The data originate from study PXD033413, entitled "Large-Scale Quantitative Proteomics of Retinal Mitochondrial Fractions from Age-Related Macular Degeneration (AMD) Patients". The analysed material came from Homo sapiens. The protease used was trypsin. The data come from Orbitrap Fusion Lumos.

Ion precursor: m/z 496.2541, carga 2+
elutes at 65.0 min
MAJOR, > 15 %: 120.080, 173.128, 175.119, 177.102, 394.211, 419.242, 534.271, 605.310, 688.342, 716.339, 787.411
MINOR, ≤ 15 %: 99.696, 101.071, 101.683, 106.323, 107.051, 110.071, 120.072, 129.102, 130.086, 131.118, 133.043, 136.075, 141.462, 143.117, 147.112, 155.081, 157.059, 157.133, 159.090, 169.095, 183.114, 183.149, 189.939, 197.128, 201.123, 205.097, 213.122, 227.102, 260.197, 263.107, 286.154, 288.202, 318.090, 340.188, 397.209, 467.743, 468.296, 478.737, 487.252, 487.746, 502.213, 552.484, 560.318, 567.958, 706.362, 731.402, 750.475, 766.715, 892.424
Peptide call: GFVT(-h2o)ADMIR (0.90)
Mods: dehydration on T4 | Elemental formula: C44H70N12O12S | Calculated monoisotopic mass: 990.4957 Da | Intensity explained: 57% | Backbone bonds with an ion: 8 of 8 | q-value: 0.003 | Precursor neutral mass: 990.494 Da | Order not shown by the fragments: none
Annotation: 120.080 is imm F, 155.081 is internal-T(-h2o)A, 175.119 is y1, 177.102 is a2, 183.114 is internal-VT(-h2o), 205.097 is b2, 286.154 is b3-H2O, 288.202 is y2, 394.211 is y7++, 419.242 is y3, 467.743 is y8++, 487.252 is precursor-H2O++, 534.271 is y4, 605.310 is y5, 688.342 is y6, 787.411 is y7